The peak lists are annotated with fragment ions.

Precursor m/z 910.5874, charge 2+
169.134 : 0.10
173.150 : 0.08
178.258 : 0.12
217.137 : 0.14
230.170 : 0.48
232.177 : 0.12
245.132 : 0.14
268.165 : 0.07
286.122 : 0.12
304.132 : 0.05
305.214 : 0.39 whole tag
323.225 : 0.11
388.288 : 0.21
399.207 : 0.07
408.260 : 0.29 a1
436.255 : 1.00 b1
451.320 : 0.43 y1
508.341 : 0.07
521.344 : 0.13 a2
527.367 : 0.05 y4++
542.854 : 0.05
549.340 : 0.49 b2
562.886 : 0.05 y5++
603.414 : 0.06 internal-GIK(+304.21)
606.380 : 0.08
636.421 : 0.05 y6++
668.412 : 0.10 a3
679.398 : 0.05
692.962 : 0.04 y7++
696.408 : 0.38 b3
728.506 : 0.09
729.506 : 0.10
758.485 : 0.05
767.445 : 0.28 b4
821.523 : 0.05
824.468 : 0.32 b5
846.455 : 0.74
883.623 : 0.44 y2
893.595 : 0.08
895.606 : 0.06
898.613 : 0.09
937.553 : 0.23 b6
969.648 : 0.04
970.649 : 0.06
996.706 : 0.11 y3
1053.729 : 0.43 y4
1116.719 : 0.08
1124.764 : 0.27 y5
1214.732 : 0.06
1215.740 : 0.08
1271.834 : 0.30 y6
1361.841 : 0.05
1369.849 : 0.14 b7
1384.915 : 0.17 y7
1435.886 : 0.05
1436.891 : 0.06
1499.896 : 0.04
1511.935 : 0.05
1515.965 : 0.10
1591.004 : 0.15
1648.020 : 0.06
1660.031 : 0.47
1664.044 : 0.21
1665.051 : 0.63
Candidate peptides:
1) (+304.21)-MIFAGIK(+304.21)K(+304.21) - 99%
Precursor error: +1.5 ppm | Intensity explained: 53% | Bond coverage: 7 of 7 | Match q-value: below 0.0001 | Precursor neutral mass: 1819.160 Da | Order taken from the database: none

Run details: Material from Mus musculus was analysed. Digestion was done with trypsin. Acquisition: HCD on Orbitrap Fusion Lumos.